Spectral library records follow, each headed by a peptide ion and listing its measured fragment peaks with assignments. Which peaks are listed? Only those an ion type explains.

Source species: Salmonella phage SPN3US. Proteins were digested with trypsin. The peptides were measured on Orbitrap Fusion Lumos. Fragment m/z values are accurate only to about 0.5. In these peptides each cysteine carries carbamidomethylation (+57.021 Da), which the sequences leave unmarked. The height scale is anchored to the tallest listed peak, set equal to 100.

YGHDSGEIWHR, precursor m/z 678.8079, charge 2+
568.77=100 [y9^2]
999.34=100 [y8]
884.36=83 [y7]
110.05=78 [imm. H]
175.11=54 [y1]
358.08=44 [b3]
597.23=44 [y10^2]
669.87=39 [precursor-18^2]
559.81=31 [y9-18^2]
473.15=29 [b4]
797.29=29 [y6]
498.19=28 [y3]
312.14=23 [y2]
611.36=20 [y4]
340.13=15 [b3-18]
885.34=13 [y7 M+1]
1000.41=13 [y8 M+1]
746.23=10 [b7]
982.36=8 [y8-17]
740.24=8 [y5]
Estimated confidence: confident, 99%

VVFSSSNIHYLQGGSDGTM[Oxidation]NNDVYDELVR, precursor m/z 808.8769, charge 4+
171.11=100 [a2]
794.35=70 [y6]
199.16=62 [b2]
120.07=32 [imm. F]
631.31=30 [y5]
893.44=27 [y7]
1008.41=24 [y8]
795.34=23 [y6 M+1]
516.30=20 [y4]
175.15=16 [y1]
387.23=13 [y3]
789.36=11 [b15^2]
136.11=11 [imm. Y]
894.45=11 [y7 M+1]
1009.38=11 [y8 M+1]
274.15=10 [y2]
1236.42=9 [y10]
1122.44=8 [y9]
Estimated confidence: confident, 99%